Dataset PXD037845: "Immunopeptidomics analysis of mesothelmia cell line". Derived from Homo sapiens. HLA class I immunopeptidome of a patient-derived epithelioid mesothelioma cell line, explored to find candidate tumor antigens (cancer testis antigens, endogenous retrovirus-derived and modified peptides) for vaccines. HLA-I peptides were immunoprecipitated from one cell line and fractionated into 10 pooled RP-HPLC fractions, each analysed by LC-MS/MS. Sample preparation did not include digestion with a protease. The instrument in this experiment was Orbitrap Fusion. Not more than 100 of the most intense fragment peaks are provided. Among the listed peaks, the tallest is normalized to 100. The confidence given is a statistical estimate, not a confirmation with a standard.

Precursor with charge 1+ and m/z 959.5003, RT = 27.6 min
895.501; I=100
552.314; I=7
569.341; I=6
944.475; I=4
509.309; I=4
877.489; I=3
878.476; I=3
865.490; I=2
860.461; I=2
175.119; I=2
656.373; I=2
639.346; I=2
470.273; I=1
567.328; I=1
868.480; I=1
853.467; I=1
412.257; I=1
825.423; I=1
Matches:
  GVM(ox)SPPLSR | 90%
Modified residues: oxidation on M3 | Monoisotopic mass: 958.4906 Da | Precursor mass error: +2.5 ppm | Share of listed intensity explained: 83% | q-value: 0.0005 | Taxon: Homo sapiens
Annotated peaks:
mz,ion
895.50,prec-CH4SO
552.31,y5-NH3
569.34,y5
175.12,y1
656.37,y6
639.35,y6-NH3